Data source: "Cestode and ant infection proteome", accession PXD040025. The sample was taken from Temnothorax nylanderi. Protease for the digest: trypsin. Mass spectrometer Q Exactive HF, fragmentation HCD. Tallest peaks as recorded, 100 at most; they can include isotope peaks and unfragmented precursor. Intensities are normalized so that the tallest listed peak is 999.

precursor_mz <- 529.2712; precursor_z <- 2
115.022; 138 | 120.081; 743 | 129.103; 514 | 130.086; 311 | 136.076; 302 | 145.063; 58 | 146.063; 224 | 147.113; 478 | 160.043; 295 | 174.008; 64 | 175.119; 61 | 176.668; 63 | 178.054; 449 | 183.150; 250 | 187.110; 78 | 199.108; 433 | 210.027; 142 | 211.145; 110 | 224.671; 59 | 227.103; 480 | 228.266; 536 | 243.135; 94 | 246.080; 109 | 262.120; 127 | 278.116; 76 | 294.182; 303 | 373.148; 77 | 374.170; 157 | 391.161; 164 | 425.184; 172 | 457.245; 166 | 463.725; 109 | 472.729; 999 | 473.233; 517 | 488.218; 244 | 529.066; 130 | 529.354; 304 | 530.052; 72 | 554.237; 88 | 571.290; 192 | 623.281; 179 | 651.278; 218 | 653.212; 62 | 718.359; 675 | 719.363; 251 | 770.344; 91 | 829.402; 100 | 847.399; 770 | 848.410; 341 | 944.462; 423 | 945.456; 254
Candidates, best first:
1) LPEFNYFK 0.99
Matched intensity: 70%
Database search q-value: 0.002
Protein: Aminopeptidase N (DBV15_03903, A0A4S2KPJ3)
Location: 3068-3075
Identified fragments:
120.081  imm F
129.103  y1-H2O+
130.086  y1-NH3+
136.076  imm Y
147.113  y1+
183.150  a2+
199.108  internal PE-CO
211.145  b2+
227.103  internal PE
262.120  internal FN
278.116  internal NY
294.182  y2+
373.148  internal EFN-H2O
374.170  internal PEF
391.161  internal EFN
425.184  internal FNY
457.245  y3+
463.725  y7-H2O++
472.729  y7++
473.233  y7++ isotope
488.218  internal PEFN
571.290  y4+
651.278  internal PEFNY
718.359  y5+
719.363  y5+ isotope
847.399  y6+
944.462  y7+